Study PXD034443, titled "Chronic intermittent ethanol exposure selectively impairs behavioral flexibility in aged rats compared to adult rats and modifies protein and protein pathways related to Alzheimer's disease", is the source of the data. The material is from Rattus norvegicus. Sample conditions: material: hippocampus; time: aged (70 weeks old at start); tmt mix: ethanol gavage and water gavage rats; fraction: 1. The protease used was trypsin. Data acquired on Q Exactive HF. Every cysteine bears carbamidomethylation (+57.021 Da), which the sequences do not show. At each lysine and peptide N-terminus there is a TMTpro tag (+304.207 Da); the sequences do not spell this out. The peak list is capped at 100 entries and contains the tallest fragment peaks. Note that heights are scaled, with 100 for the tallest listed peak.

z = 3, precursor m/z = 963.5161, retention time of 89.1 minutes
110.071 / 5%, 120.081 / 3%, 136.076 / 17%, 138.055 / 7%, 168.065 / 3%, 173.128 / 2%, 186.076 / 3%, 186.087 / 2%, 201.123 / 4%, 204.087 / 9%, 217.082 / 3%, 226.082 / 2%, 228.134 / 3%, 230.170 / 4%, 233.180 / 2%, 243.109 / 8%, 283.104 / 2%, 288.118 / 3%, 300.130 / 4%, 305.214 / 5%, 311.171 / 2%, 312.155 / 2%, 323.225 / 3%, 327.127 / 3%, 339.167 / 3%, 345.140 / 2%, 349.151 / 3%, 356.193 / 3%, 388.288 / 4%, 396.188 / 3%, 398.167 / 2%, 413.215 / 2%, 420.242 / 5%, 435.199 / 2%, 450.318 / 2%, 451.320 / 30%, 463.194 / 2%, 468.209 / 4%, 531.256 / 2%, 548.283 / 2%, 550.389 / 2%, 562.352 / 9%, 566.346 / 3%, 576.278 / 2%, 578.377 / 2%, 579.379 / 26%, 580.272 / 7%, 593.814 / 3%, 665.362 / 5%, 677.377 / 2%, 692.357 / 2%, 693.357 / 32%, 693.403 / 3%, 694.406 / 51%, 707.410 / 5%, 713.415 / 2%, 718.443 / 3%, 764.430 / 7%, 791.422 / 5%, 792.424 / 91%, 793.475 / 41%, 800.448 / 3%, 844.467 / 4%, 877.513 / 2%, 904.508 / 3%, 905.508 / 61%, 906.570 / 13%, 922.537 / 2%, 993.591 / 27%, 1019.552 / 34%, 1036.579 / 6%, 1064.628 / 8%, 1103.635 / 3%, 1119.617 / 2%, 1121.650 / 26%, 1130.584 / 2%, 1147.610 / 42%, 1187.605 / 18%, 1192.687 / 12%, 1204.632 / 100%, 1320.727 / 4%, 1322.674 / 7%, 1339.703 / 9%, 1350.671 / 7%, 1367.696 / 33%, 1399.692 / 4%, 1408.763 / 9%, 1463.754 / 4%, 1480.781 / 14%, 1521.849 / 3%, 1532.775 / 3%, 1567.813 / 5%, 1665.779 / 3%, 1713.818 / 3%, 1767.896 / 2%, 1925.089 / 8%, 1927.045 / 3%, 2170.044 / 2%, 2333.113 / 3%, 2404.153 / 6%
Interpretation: DCLVLNQGYLSEAGASLVDQK
Certainty: 99%
Modifications: only the fixed ones
Intensity explained: 81%
Cleavages seen: 19 of 20
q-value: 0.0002
Organism: Rattus norvegicus
Observed mass: 2887.526 Da
Ions assigned:
- imm(Y), 136.08
- internal LS-CO, 173.13
- internal QG, 186.09
- internal LS, 201.12
- internal SE, 217.08
- internal LN, 228.13
- internal NQ, 243.11
- internal SEA, 288.12
- internal NQG, 300.13
- tag ion, 305.21
- internal SEAG, 345.14
- internal QGY, 349.15
- internal LNQ, 356.19
- internal LNQG, 413.22
- b1, 420.24
- y1, 451.32
- internal NQGY, 463.19
- y2-NH3, 562.35
- y2, 579.38
- b2, 580.27
- a3, 665.36
- y3-NH3, 677.38
- b3, 693.36
- y3, 694.41
- a4, 764.43
- b4, 792.42
- y4, 793.48
- a5, 877.51
- b5, 905.51
- y6, 993.59
- b6, 1019.55
- y7, 1064.63
- y8-H2O, 1103.64
- a7, 1119.62
- y8, 1121.65
- b7-NH3, 1130.58
- b7, 1147.61
- b8-NH3, 1187.61
- y9, 1192.69
- b8, 1204.63
- a9, 1339.70
- b9-NH3, 1350.67
- b9, 1367.70
- y11, 1408.76
- b10-NH3, 1463.75
- b10, 1480.78
- y12, 1521.85
- b11, 1567.81
- b13, 1767.90